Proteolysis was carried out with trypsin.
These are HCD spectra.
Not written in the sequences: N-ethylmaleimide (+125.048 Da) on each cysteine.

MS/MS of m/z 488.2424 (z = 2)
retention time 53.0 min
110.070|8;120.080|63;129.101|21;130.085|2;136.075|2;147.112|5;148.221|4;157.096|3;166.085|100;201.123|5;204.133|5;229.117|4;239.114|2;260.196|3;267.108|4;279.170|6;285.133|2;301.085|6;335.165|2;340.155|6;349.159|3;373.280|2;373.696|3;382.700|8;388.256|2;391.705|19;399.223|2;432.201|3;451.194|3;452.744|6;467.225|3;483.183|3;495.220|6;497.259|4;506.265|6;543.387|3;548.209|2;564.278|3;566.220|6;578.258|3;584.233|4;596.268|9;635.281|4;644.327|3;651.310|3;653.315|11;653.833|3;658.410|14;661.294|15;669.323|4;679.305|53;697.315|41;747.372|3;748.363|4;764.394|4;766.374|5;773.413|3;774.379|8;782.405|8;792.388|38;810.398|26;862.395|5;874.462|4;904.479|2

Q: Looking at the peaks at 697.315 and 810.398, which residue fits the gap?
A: Between the peaks lies a gap of 113.083, matching leucine or isoleucine (L/I), for which the residue mass is 113.084.

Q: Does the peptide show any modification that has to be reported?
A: Negative.

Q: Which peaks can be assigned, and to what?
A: 166.09 -> y1, 279.17 -> y2, 747.37 -> y6, 862.40 -> y7, 229.12 -> b2, 495.22 -> b4, 596.27 -> b5, 697.32 -> b6, 349.16 -> b6++, 810.40 -> b7, 340.16 -> b3-H2O, 578.26 -> b5-H2O, 679.31 -> b6-H2O, 792.39 -> b7-H2O, 201.12 -> a2, 467.23 -> a4, 669.32 -> a6, 782.41 -> a7, 239.11 -> int(HT), 267.11 -> int(EH), 483.18 -> int(DEHT), 110.07 -> imm(H), 120.08 -> imm(F)

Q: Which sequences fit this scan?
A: LDEHTTIF
Estimated probability: 0.98

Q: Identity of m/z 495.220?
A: m/z 495.220: b4, the first 4 residues (LDEH), charge 1+.

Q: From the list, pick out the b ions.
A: b2, b4, b5, b6 and b7.